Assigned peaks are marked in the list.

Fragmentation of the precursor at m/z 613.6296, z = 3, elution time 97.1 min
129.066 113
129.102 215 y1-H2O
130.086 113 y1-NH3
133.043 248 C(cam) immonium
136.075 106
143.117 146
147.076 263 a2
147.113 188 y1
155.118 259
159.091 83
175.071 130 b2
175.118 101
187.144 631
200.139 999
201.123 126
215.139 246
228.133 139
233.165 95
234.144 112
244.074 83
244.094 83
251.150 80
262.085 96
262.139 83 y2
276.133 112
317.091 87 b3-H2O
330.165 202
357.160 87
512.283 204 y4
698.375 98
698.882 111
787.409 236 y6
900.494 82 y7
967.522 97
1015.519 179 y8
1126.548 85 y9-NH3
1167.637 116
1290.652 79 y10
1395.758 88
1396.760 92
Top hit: SSC[+57.0215]TLFQDIFQHLDK
Probability correct: 99%
Mods: carbamidomethylation on C3; Chemical formula: C81H123N21O26S; Explained intensity: 33%; Bond coverage: 8 of 14; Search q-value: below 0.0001; Protein: Multiple inositol polyphosphate phosphatase 1 (MINPP1, Q9UNW1); Residues: 335-349

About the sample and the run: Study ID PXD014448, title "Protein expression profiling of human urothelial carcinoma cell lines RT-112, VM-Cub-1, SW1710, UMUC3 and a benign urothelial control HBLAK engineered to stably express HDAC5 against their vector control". The biological material was derived from Homo sapiens. The sample: strain: UM-UC-3; material: cultured cells; genotype: empty vector control; health: urothelial carcinoma; medium: DMEM GlutaMAX with 10% fetal calf serum. The protein sample was treated with trypsin for digestion. Instrument used: Q Exactive. Fragmentation used: HCD.